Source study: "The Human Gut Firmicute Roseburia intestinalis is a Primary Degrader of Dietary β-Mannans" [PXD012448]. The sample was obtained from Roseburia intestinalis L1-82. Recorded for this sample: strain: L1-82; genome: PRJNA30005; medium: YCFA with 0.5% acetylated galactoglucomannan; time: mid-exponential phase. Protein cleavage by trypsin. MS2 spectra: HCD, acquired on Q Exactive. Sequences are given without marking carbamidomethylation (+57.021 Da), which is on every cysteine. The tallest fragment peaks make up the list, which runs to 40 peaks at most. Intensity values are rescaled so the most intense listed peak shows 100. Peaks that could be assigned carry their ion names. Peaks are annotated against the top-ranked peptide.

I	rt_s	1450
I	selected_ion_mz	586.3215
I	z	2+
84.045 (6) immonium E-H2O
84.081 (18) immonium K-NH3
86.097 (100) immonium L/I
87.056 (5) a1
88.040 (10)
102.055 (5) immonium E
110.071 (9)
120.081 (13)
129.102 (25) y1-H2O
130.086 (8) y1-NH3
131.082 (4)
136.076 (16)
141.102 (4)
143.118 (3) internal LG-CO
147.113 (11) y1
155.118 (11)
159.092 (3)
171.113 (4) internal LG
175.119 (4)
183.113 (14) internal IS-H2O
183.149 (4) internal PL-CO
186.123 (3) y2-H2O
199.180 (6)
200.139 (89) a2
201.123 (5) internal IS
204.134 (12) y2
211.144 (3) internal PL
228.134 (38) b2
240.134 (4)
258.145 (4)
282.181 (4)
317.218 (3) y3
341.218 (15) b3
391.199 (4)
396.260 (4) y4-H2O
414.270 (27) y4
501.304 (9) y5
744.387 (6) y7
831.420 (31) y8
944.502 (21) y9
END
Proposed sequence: NLISNESPLGK
Estimated confidence: confident
Modified residues: none
Molecular formula: C50H86N14O18
Bonds covered: 8 of 10
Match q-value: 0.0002
From protein: Transcription elongation factor GreA (greA_1, C7GI34)
Position in protein: 115-125
Taxon: Roseburia intestinalis
Order not shown by the fragments: N1-L2, N5-E6